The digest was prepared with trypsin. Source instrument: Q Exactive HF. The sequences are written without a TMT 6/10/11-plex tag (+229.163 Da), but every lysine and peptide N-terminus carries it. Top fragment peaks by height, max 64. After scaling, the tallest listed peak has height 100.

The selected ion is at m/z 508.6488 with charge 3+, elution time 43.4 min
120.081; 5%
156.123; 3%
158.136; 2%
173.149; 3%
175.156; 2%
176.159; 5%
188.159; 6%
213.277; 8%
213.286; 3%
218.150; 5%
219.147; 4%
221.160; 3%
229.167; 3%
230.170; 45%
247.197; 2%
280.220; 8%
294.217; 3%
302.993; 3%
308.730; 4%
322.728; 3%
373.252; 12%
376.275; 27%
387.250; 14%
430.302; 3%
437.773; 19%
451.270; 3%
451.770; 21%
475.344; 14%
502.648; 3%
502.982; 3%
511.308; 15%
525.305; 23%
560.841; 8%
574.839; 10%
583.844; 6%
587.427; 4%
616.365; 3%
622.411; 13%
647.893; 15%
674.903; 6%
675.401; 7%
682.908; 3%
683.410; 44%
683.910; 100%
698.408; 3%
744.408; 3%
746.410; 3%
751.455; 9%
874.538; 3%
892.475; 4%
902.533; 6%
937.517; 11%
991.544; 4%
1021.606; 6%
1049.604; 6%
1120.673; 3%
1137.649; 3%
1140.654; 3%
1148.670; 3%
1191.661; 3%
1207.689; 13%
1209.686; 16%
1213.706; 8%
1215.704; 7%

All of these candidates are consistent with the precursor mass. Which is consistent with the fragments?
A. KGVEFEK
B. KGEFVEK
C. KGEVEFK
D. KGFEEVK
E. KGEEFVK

E
A count of matched b and y ions gives 7 for A, 9 for B, 9 for C, 10 for D and 15 for E.

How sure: 0.99
Ion assignments: whole tag at 230.17, y1 at 376.28, b5^2 at 525.31, b4^2 at 451.77, y2 at 475.34, b3^2 at 387.25, y3 at 622.41, y6 at 937.52, b6^2 at 574.84, y4 at 751.46, b4 at 902.53, b5 at 1049.60, a5 at 1021.61, immonium F at 120.08, b1 at 587.43, b6 at 1148.67, b1^2 at 294.22, b2^2 at 322.73, parent-H2O^3 isotope at 502.98, parent-H2O^3 at 502.65, a6 at 1120.67, a4 at 874.54